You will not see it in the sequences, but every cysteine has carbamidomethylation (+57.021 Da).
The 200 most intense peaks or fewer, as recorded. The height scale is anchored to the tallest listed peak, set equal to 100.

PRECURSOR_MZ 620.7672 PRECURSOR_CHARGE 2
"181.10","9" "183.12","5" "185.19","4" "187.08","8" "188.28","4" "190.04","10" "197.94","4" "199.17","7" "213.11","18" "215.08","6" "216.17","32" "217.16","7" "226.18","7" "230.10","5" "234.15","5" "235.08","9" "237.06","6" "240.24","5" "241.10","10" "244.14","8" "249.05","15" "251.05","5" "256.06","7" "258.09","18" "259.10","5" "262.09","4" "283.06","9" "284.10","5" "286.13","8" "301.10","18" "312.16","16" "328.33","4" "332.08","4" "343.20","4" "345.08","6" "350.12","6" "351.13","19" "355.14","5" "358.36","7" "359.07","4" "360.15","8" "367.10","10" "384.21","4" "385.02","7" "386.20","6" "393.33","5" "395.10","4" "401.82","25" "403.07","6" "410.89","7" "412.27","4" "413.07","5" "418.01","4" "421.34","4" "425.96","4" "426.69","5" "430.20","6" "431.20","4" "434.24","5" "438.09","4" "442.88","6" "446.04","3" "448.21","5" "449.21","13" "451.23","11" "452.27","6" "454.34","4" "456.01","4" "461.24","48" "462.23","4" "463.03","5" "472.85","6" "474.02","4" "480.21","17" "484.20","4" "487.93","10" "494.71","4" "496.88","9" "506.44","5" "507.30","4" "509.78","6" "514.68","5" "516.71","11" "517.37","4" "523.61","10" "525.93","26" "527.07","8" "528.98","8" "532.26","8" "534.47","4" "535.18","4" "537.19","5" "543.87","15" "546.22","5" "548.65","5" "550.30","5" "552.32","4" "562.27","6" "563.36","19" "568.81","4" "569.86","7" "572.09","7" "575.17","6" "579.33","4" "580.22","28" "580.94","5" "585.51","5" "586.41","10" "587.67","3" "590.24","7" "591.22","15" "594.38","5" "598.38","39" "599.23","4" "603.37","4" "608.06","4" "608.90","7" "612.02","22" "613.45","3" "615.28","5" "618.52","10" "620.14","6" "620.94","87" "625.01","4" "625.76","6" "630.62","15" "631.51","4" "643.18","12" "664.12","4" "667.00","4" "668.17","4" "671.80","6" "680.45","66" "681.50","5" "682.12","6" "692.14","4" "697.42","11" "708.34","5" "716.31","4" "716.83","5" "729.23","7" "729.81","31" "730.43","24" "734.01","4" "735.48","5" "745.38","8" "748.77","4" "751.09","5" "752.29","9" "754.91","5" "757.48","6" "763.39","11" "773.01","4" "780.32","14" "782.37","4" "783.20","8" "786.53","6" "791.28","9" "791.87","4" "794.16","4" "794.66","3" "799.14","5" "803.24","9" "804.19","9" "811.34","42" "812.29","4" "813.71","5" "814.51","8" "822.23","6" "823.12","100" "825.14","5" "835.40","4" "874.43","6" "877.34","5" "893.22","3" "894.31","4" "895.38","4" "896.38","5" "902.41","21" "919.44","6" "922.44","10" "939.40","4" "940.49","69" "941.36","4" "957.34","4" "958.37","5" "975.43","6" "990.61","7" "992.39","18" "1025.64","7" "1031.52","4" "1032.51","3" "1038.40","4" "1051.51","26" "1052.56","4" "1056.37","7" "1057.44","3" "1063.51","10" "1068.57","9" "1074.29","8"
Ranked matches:
1. GDQENVHPDVM 0.99
Molecular formula: C50H77N15O20S
Monoisotopic mass: 1239.5190 Da
Precursor mass error: +0.7 ppm
Matched intensity: 21%
Backbone bonds with an ion: 8 of 10
Source protein: Importin subunit beta-1 (Kpnb1, P70168)
Location: 778-788
Taxon: Mus musculus
Measured neutral mass: 1239.520 Da
Order not shown by the fragments: G1-D2, V10-M11
Peak identities: y8 = 940.49; y4 = 461.24; y7 = 811.34; y5 = 598.38; y5-H2O = 580.22; prec-H2O²⁺ = 612.02; b9 = 992.39; b3 = 301.10; y2 = 249.05; b7 = 780.32; b6 = 643.18; y6 = 697.42; y8-H2O = 922.44; y9 = 1068.57; b3-H2O = 283.06; b8 = 877.34; b4-NH3 = 413.07; y4 iso1 = 462.23; y5 iso1 = 599.23; y7 iso1 = 812.29; y8 iso1 = 941.36

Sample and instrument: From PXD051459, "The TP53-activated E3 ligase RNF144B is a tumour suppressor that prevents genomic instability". The sample was sourced from Mus musculus. The study asks which proteins the TP53 target E3 ubiquitin ligase RNF144B controls during suppression of transformation. Oncogene-expressing (E1A and HRas G12V) mouse embryonic fibroblasts carrying a control shRNA against Renilla luciferase or an shRNA against Rnf144b were compared by label-free steady-state proteomics in three biological replicates each. Conditions of this sample: material: oncogene-expressing (E1A, HRas G12V) mouse embryonic fibroblasts; genotype: control shRNA (Renilla); medium: DMEM with 10% FBS. Enzyme: trypsin. The instrument was Orbitrap Eclipse, and the fragmentation method was HCD. Expect fragment mass errors of up to 0.5 m/z.